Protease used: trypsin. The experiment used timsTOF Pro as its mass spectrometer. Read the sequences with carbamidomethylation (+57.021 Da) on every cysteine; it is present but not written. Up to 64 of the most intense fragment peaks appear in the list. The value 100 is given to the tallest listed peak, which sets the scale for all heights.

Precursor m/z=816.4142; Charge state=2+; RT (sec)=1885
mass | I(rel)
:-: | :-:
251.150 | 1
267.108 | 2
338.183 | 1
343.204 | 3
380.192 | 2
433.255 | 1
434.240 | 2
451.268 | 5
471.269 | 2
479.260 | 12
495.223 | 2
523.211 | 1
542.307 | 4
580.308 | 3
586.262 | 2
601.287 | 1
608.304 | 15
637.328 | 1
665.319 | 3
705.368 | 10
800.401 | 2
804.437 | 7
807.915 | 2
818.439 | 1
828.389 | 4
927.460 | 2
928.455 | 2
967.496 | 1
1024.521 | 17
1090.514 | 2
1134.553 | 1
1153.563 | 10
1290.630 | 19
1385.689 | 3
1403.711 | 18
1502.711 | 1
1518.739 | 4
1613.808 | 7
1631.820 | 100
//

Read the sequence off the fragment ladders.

With a charge of 2+, the precursor at m/z 816.4142 amounts to 1630.814 Da as a neutral molecule.

y-ion series, C-terminus onward, starting at 19.018 (water plus a proton):
y 343.204: +324.186 = a gap of unknown composition
y 471.269: +128.065 = Q
y 542.307: +71.038 = A
y 705.368: +163.061 = Y
y 804.437: +99.069 = V
y 967.496: +163.059 = Y
y 1024.521: +57.025 = G
y 1153.563: +129.042 = E
y 1290.630: +137.067 = H
y 1403.711: +113.081 = L/I
y 1518.739: +115.028 = D
Step from the final y ion to the whole peptide (MH+): 113.08 = L/I

b series, read from the N-terminus, beginning at a proton (1.007):
b 479.260: +478.253 = a gap of unknown composition
b 608.304: +129.044 = E
b 665.319: +57.015 = G
b 828.389: +163.070 = Y
b 927.460: +99.071 = V
b 1090.514: +163.054 = Y

Partial sequence: LDLHEGYVYAQ<gap 324.186>. L is written for L/I.

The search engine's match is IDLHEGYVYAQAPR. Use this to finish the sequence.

Gap 324.186 -> APR (324.191)
Calculated mass 1630.810 Da; observed 1630.814 Da.

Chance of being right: 0.99
Peak assignments: 251.150 = int. LH; 267.108 = int. HE; 343.204 = y(3); 380.192 = int. LHE; 451.268 = a(4); 471.269 = y(4); 479.260 = b(4); 495.223 = int. DLHE; 542.307 = y(5); 580.308 = a(5); 608.304 = b(5); 637.328 = a(6); 665.319 = b(6); 705.368 = y(6); 804.437 = y(7); 828.389 = b(7); 927.460 = b(8); 967.496 = y(8); 1024.521 = y(9); 1090.514 = b(9); 1153.563 = y(10); 1290.630 = y(11); 1385.689 = y(12)-H2O; 1403.711 = y(12); 1518.739 = y(13); 1631.820 = precursor